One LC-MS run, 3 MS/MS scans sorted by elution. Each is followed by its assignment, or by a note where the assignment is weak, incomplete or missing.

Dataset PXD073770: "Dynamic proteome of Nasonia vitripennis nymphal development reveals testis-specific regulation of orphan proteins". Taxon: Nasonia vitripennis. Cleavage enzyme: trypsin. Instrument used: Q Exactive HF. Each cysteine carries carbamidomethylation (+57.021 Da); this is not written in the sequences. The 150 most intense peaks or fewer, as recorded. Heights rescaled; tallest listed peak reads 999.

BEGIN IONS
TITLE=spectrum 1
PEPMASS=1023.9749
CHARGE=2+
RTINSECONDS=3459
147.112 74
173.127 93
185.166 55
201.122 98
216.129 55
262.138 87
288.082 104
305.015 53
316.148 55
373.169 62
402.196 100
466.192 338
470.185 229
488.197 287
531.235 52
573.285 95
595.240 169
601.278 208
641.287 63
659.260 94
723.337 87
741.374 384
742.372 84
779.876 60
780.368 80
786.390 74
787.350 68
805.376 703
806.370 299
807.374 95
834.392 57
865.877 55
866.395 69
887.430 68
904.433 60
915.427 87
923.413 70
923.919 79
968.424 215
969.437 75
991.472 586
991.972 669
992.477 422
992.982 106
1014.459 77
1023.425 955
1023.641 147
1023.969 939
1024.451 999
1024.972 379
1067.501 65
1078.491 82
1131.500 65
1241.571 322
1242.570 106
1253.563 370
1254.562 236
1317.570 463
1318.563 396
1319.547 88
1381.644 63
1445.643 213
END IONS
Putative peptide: SLDGDLKGEYYPLEGM[Oxidation]DK with an M+1 precursor (near certain)
Matched intensity: 64%; Bond coverage: 14 of 17; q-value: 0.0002; Order taken from the database: S1-L2, P12-L13, G15-M16
Fragment assignments: 147.11 y1 | 262.14 y2 | 466.19 y4 | 595.24 y5 | 805.38 y7 | 968.42 y8 | 1131.50 y9 | 1317.57 y11 | 1445.64 y12 | 723.34 y12²⁺ | 779.88 y13²⁺ | 923.41 y16²⁺ | 201.12 b2 | 316.15 b3 | 373.17 b4 | 488.20 b5 | 601.28 b6 | 786.39 b8 | 915.43 b9 | 1078.49 b10 | 1241.57 b11 | 402.20 y4-CH4SO | 741.37 y7-CH4SO | 787.35 y7-H2O | 904.43 y8-CH4SO | 1067.50 y9-CH4SO | 1253.56 y11-CH4SO | 470.19 b5-H2O | 531.24 b10-NH3²⁺ | 173.13 a2 | 573.29 a6 | 991.47 parent-CH4SO²⁺ | 1014.46 parent-H2O²⁺ | 288.08 internal DGD | 742.37 y7-CH4SO isotope | 923.92 y16²⁺ isotope | 991.97 parent-CH4SO²⁺ isotope | 992.48 parent-CH4SO²⁺ 2nd isotope | 992.98 parent-CH4SO²⁺ 3rd isotope | 1242.57 b11 isotope | 1254.56 y11-CH4SO isotope | 1318.56 y11 isotope

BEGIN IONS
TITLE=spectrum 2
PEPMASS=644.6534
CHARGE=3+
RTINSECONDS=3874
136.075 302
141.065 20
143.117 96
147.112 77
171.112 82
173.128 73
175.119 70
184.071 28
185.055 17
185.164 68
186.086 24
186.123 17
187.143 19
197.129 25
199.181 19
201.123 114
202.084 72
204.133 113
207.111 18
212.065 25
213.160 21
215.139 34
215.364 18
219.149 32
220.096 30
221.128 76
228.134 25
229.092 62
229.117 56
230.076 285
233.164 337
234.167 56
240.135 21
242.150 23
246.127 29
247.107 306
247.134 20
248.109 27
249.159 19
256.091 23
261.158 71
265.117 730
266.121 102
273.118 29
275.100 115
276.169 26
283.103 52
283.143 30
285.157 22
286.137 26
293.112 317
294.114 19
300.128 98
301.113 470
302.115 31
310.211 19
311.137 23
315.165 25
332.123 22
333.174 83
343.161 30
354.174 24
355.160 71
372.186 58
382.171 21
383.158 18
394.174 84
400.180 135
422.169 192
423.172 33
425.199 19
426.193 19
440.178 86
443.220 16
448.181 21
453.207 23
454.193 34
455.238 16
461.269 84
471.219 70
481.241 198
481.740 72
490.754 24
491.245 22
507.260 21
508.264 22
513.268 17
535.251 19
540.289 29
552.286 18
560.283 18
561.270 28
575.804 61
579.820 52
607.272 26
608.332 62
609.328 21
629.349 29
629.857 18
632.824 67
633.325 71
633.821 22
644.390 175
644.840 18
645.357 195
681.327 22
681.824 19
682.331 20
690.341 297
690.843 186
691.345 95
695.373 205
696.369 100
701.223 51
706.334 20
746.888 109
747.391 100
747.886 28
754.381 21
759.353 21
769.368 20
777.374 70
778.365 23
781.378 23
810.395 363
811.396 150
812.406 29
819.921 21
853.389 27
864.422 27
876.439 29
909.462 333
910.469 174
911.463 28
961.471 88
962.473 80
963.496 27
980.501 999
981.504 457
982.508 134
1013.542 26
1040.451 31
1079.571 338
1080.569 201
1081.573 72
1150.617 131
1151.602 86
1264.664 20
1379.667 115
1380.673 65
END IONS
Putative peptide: EYFIN[Deamidated]NAVAVDSFKEGK (toss-up) / EYFINN[Deamidated]AVAVDSFKEGK (toss-up)
The doubt is over which residue is modified.
Fragment assignments for the first candidate: 147.11 y1 | 204.13 y2 | 333.17 y3 | 461.27 y4 | 608.33 y5 | 695.37 y6 | 810.40 y7 | 909.46 y8 | 455.24 y8²⁺ | 980.50 y9 | 490.75 y9²⁺ | 1079.57 y10 | 540.29 y10²⁺ | 1150.62 y11 | 575.80 y11²⁺ | 1264.66 y12 | 632.82 y12²⁺ | 1379.67 y13 | 690.34 y13²⁺ | 746.89 y14²⁺ | 293.11 b2 | 440.18 b3 | 186.12 y2-H2O | 315.17 y3-H2O | 681.33 y13-H2O²⁺ | 275.10 b2-H2O | 422.17 b3-H2O | 535.25 b4-H2O | 265.12 a2 | 143.12 internal AV-CO | 171.11 internal AV | 186.09 internal NA | 201.12 internal IN[Deamidated]-CO | 229.12 internal IN[Deamidated] | 230.08 internal N[Deamidated]N | 233.16 internal FI-CO | 242.15 internal AVA | 261.16 internal FI | 276.17 internal FK | 283.14 internal YF-CO | 285.16 internal NAV | 286.14 internal AVD | 301.11 internal N[Deamidated]NA | 311.14 internal YF | 343.16 internal IN[Deamidated]N | 400.18 internal N[Deamidated]NAV | 136.08 imm(Y) | 234.17 internal FI-CO isotope | 266.12 a2 isotope | 294.11 b2 isotope | 302.12 internal N[Deamidated]NA isotope | 423.17 b3-H2O isotope | 633.33 y12²⁺ isotope | 633.82 y12²⁺ 2nd isotope | 681.82 y13-H2O²⁺ isotope | 682.33 y13-H2O²⁺ 2nd isotope | 690.84 y13²⁺ isotope | 691.35 y13²⁺ 2nd isotope | 696.37 y6 isotope | 747.39 y14²⁺ isotope | 811.40 y7 isotope | 812.41 y7 2nd isotope | 910.47 y8 isotope | 981.50 y9 isotope | 982.51 y9 2nd isotope | 1080.57 y10 isotope | 1081.57 y10 2nd isotope | 1380.67 y13 isotope

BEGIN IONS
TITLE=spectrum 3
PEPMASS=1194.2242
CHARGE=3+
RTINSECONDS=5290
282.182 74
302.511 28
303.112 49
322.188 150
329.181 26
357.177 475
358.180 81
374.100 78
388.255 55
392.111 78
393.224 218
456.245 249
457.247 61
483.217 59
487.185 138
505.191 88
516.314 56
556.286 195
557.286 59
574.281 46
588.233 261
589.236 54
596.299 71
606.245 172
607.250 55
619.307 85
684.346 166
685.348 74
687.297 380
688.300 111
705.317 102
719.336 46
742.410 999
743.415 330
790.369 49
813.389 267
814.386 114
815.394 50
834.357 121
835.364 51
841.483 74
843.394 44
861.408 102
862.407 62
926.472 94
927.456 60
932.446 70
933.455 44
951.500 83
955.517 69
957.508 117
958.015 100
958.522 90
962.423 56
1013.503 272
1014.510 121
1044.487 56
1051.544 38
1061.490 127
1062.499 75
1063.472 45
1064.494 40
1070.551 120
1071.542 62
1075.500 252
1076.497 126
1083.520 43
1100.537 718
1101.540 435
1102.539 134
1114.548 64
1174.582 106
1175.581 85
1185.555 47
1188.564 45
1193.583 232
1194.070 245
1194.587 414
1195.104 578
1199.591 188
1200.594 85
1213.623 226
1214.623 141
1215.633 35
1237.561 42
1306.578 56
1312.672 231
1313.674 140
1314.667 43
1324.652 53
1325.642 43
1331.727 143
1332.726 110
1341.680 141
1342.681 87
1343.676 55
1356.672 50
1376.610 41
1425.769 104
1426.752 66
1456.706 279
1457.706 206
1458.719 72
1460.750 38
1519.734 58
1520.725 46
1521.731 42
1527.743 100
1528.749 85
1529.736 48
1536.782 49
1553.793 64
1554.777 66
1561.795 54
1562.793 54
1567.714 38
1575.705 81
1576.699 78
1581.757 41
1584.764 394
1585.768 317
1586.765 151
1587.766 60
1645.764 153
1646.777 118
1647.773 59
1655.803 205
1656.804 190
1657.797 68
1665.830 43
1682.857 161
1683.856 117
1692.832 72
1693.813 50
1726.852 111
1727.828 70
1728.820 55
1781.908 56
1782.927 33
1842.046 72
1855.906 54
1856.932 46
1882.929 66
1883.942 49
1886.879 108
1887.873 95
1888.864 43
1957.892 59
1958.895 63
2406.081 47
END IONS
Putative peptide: DQIVYGGGAAEISCSLACAAGADQISSLEQYAFR with an M+2 precursor (near certain)
Matched intensity: 45%; Bond coverage: 25 of 33; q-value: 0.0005; Order taken from the database: D1-I3, S13-L16, F33-R34
Fragment assignments: 322.19 y2 | 393.22 y3 | 556.29 y4 | 684.35 y5 | 813.39 y6 | 926.47 y7 | 1013.50 y8 | 1100.54 y9 | 1213.62 y10 | 1341.68 y11 | 1456.71 y12 | 1527.74 y13 | 1584.76 y14 | 1655.80 y15 | 1726.85 y16 | 1886.88 y17 | 1957.89 y18 | 357.18 b3 | 456.25 b4 | 619.31 b5 | 790.37 b8 | 861.41 b9 | 932.45 b10 | 1061.49 b11 | 1174.58 b12 | 1083.52 y9-NH3 | 1324.65 y11-NH3 | 843.39 b9-H2O | 329.18 a3 | 303.11 internal ACA | 358.18 b3 isotope | 457.25 b4 isotope | 557.29 y4 isotope | 685.35 y5 isotope | 814.39 y6 isotope | 815.39 y6 2nd isotope | 862.41 b9 isotope | 933.46 b10 isotope | 1014.51 y8 isotope | 1062.50 b11 isotope | 1101.54 y9 isotope | 1102.54 y9 2nd isotope | 1175.58 b12 isotope | 1214.62 y10 isotope | 1215.63 y10 2nd isotope | 1342.68 y11 isotope | 1343.68 y11 2nd isotope | 1457.71 y12 isotope | 1458.72 y12 2nd isotope | 1528.75 y13 isotope | 1585.77 y14 isotope | 1586.77 y14 2nd isotope | 1587.77 y14 3rd isotope | 1656.80 y15 isotope | 1657.80 y15 2nd isotope | 1887.87 y17 isotope | 1888.86 y17 2nd isotope | 1958.90 y18 isotope